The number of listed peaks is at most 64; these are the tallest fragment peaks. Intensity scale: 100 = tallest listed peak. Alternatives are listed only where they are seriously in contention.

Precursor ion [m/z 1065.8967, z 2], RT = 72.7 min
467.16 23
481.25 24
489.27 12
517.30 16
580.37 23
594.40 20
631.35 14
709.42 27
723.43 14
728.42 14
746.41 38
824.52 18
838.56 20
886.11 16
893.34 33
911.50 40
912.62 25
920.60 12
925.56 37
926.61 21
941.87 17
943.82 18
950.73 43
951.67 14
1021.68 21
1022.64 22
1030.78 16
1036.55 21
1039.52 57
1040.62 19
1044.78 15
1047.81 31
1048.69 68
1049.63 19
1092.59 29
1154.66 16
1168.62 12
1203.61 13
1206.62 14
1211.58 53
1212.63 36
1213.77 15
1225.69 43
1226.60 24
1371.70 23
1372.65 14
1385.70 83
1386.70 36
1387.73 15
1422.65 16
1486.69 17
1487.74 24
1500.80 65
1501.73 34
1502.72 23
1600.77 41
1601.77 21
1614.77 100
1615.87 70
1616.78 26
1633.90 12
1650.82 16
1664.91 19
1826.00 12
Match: AC[Carbamidomethyl]DGINDC[Propionamide]GDQSDELC[Carbamidomethyl]C[Carbamidomethyl]K, 90%
Mods: carbamidomethylation on C2, propionamide on C8, carbamidomethylation on C16 and carbamidomethylation on C17 | Formula: C79H127N25O36S4 | Monoisotopic mass: 2129.7758 Da | Precursor mass error: +1.4 ppm | Cleavages seen: 14 of 17 | Source protein: Complement factor I (CFI, P05156) | Observed mass: 2129.779 Da
What each peak is:
467.16 23 y3
481.25 24 unknown
489.27 12 a5
517.30 16 b5
580.37 23 y4
594.40 20 unknown
631.35 14 b6
709.42 27 y5
723.43 14 unknown
728.42 14 b7-H2O
746.41 38 b7
824.52 18 y6
838.56 20 unknown
886.11 16 unknown
893.34 33 y15²⁺
911.50 40 y7
912.62 25 y7 M+1
920.60 12 b8
925.56 37 unknown
926.61 21 unknown
941.87 17 unknown
943.82 18 unknown
950.73 43 y16²⁺
951.67 14 unknown
1021.68 21 y17-H2O²⁺ or y8-H2O
1022.64 22 unknown
1030.78 16 y17²⁺
1036.55 21 unknown
1039.52 57 y8
1040.62 19 y8 M+1
1044.78 15 unknown
1047.81 31 unknown
1048.69 68 unknown
1049.63 19 unknown
1092.59 29 b10
1154.66 16 y9
1168.62 12 unknown
1203.61 13 b11-NH3
1206.62 14 unknown
1211.58 53 y10
1212.63 36 y10 M+1
1213.77 15 unknown
1225.69 43 unknown
1226.60 24 unknown
1371.70 23 unknown
1372.65 14 unknown
1385.70 83 y11
1386.70 36 y11 M+1
1387.73 15 unknown
1422.65 16 b13
1486.69 17 unknown
1487.74 24 unknown
1500.80 65 y12
1501.73 34 y12 M+1
1502.72 23 unknown
1600.77 41 unknown
1601.77 21 unknown
1614.77 100 y13
1615.87 70 y13 M+1
1616.78 26 unknown
1633.90 12 unknown
1650.82 16 unknown
1664.91 19 unknown
1826.00 12 unknown

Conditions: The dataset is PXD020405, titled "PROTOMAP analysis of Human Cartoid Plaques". organism=Homo sapiens. Sample details: material: carotid atherosclerotic plaque tissue; clinical group: carotid atherosclerosis; method: SDS-PAGE in-gel tryptic digest, label-free LC-MS/MS; fraction: gel band 11. Digestion: trypsin. Fragmentation | CID. MS2 resolution: low (0.5 m/z tolerance).